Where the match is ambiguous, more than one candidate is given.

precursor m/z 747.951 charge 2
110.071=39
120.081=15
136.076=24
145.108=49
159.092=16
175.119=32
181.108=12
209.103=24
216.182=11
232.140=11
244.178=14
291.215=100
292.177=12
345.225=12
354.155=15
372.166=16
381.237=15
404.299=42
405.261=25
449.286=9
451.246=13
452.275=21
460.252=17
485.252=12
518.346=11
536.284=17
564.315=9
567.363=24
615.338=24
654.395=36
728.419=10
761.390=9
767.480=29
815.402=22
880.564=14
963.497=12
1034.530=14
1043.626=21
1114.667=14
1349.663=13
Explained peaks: 291.215 -> y1 +K(itraq4); 404.299 -> y2 +L; 567.363 -> y3 +Y; 654.395 -> y4 +S; 767.480 -> y5 +I; 880.564 -> y6 +I; 1043.626 -> y7 +Y; 1114.667 -> y8 +A; 244.178 -> b1 +(itraq4)-V; 381.237 -> b2 +H; 452.275 -> b3 +A; 615.338 -> b4 +Y; 728.419 -> b5 +I; 216.182 -> a1; 181.108 -> HA-CO internal; 209.103 -> HA internal; 372.166 -> HAY internal; 485.252 -> HAYI internal; 110.071 -> imm. H; 136.076 -> imm. Y; 145.108 -> intact tag
Best hit: (itraq4)-VHAYIISYLK(itraq4) (confident)
Modifications: an iTRAQ 4-plex tag on the N-terminus and an iTRAQ 4-plex tag on K10
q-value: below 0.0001
Neutral mass: 1493.887 Da
Order not shown by the fragments: none

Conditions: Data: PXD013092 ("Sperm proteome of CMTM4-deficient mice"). The sample was prepared from Mus musculus. Sample details: material: sperm; itraq mix: Cmtm4 knockout and wild type. The digest was prepared with trypsin. Mass spectrometer: Q Exactive.